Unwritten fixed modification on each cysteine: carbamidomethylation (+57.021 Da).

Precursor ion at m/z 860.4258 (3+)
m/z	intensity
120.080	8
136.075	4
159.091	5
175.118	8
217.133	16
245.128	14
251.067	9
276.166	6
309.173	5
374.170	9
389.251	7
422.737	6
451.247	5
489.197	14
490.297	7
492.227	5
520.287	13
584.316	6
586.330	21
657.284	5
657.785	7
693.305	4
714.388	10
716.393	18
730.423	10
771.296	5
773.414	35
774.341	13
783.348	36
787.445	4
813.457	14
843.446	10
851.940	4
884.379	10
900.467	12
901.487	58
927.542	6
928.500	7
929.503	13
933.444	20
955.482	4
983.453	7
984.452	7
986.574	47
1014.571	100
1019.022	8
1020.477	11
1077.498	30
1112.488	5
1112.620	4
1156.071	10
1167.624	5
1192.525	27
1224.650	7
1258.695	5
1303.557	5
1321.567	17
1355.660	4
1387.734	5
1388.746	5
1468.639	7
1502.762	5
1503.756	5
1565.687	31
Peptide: RLSYPLGGGLPFEDGSCGPETLTR - 99%
Chemical formula: C112H175N31O37S
Monoisotopic mass: 2578.2486 Da
Mass error: +2.7 ppm
Intensity explained: 74%
Cleavages seen: 19 of 23
Protein's organism: Homo sapiens
Precursor neutral mass: 2578.256 Da
Assignments:
y1: 175.118
y2: 276.166
y3: 389.251
y4: 490.297
y6: 716.393
y7: 773.414
y8: 933.444
y9: 1020.477
y10: 1077.498
y11: 1192.525
y12: 1321.567
y13: 1468.639
y14: 1565.687
y14^2: 783.348
b4: 520.287
b5^2: 309.173
b6: 730.423
b7: 787.445
b8^2: 422.737
b9: 901.487
b9^2: 451.247
b10: 1014.571
b12: 1258.695
b13: 1387.734
b14: 1502.762
y12-H2O: 1303.557
y14-H2O^2: 774.341
a10: 986.574
internal-PF-CO: 217.133
internal-PF: 245.128
internal-PFE: 374.170
internal-PFED: 489.197
immonium F: 120.080
immonium Y: 136.075
b13 M+1: 1388.746
b14 M+1: 1503.756

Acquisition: The biological source of the sample is Homo sapiens. Sample details: strain: U2OS; material: cells; genotype: overexpression of TMEM55B-GFP; extract: GFP immunoprecipitation, gel bands. Protease for the digest: trypsin. The peptide ions were fragmented by HCD; the mass spectrometer was Orbitrap Fusion Lumos.